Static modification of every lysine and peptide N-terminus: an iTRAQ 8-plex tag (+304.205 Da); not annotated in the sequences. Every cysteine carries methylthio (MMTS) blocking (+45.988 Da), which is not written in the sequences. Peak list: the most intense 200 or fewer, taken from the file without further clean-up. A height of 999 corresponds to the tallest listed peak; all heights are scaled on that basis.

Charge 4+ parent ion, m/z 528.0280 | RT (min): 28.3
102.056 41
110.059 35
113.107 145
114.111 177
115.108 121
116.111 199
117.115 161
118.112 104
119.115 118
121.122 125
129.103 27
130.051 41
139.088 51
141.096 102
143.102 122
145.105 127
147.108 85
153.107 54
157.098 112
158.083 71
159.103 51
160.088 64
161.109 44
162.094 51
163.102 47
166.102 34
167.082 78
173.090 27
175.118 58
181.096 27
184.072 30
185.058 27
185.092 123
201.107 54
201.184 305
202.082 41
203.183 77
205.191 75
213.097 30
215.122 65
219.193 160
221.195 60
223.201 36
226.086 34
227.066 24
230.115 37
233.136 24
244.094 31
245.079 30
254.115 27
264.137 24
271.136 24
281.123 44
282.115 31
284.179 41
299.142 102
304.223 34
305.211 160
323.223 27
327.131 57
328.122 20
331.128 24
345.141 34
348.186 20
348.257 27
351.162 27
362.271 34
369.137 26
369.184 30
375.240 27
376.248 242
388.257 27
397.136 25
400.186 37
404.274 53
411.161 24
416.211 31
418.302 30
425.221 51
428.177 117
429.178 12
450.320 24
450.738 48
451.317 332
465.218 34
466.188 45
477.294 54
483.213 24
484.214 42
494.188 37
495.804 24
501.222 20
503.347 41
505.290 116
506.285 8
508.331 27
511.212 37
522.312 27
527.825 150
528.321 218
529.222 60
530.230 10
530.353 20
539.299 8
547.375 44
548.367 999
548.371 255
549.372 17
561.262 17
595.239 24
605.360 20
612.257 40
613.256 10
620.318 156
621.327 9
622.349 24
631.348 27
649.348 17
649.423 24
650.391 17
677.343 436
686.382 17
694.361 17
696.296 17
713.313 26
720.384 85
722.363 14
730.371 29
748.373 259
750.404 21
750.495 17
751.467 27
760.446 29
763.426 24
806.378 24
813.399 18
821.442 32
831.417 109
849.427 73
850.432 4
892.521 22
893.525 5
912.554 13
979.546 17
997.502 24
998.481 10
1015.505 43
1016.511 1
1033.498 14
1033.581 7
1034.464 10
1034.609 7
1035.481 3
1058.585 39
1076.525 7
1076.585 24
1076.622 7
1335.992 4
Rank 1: AEDGATPSPSNETPK
ID confidence: 99%
Modified residues: only the fixed ones
Calculated mass: 2108.0847 Da
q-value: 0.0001
From protein: Myristoylated alanine-rich C-kinase substrate (MARCKS, P29966)
Protein positions: 138-152
Taxon: Homo sapiens
Neutral mass: 2108.083 Da
Residues the ladder does not order: P7-S8, S10-E12
Ions assigned:
y1	451.317
y2	548.371
y3	649.423
y6	979.546
y7	1076.585
b1	376.248
b2	505.290
b3	620.318
b4	677.343
b5	748.373
b6	849.427
b8	1033.498
y4-H2O	760.446
y7-H2O	1058.585
b5-H2O	730.371
b6-H2O	831.417
b8-H2O	1015.505
a1	348.257
a2	477.294
a4	649.348
a5	720.384
internal-GAT	230.115
internal-DGA	244.094
internal-NET-H2O	327.131
internal-NET	345.141
internal-PSNE	428.177
internal-PSNET	529.222
internal-PSPSNE	612.257
immonium E	102.056
tag ion	305.211
tag reporter	113.107
tag reporter	114.111
tag reporter	115.108
tag reporter	116.111
tag reporter	117.115
tag reporter	118.112
tag reporter	119.115
tag reporter	121.122
internal-PSNE iso1	429.178
internal-PSNET iso1	530.230
y2 iso1	549.372
internal-PSPSNE iso1	613.256
b3 iso1	621.327
b6 iso1	850.432
b8-H2O iso1	1016.511

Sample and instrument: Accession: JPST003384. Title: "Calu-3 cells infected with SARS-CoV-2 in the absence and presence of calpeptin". organism=Homo sapiens. Conditions of this sample: strain: Calu-3; material: cells. Protease used: trypsin. For these measurements the instrument was TripleTOF 5600.